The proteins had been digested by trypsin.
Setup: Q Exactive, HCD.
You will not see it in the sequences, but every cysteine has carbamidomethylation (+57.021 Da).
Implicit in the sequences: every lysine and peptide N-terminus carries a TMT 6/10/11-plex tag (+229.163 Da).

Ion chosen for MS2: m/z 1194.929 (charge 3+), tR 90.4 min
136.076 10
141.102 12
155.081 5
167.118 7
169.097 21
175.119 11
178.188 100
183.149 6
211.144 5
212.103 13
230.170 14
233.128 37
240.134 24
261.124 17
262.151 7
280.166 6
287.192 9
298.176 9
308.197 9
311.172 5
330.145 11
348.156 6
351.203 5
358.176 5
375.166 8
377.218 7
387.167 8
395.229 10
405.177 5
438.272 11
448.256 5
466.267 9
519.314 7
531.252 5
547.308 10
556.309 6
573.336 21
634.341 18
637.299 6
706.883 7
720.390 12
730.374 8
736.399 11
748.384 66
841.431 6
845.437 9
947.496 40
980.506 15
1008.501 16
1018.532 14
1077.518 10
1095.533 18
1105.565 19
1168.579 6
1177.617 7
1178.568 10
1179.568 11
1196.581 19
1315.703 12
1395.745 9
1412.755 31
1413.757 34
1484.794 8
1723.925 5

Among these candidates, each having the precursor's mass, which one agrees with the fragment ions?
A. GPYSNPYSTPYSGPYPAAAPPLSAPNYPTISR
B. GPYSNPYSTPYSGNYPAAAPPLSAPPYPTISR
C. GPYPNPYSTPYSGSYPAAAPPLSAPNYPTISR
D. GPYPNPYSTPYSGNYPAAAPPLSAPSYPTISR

A
In terms of matched b and y ions, the counts are 18 for A, 13 for B, 12 for C and 8 for D.

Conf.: 99%
Peak identities:
- 175.12: y1
- 262.15: y2
- 573.34: y5
- 736.40: y6
- 947.50: y8
- 1018.53: y9
- 1105.57: y10
- 1315.70: y12
- 1412.76: y13
- 706.88: y13++
- 287.19: b1
- 547.31: b3
- 634.34: b4
- 748.38: b5
- 845.44: b6
- 1008.50: b7
- 1095.53: b8
- 1196.58: b9
- 556.31: y5-NH3
- 730.37: b5-H2O
- 1077.52: b8-H2O
- 1178.57: b9-H2O
- 519.31: a3
- 720.39: a5
- 980.51: a7
- 1168.58: a9
- 141.10: int(PA-CO)
- 155.08: int(GP)
- 169.10: int(PA)
- 183.15: int(PL-CO)
- 211.14: int(PL)
- 212.10: int(NP)
- 233.13: int(PY-CO)
- 240.13: int(PAA)
- 261.12: int(PY)
- 280.17: int(PLS-H2O)
- 298.18: int(PLS)
- 308.20: int(PPL)
- 311.17: int(PAAA)
- 330.15: int(PYS-H2O)
- 348.16: int(PYS)
- 358.18: int(PYP)
- 375.17: int(NPY)
- 395.23: int(PPLS)
- 405.18: int(PYSG)
- 466.27: int(PPLSA)
- 136.08: imm. Y
- 230.17: cleaved tag
- 1179.57: b9-H2O iso1
- 1413.76: y13 iso1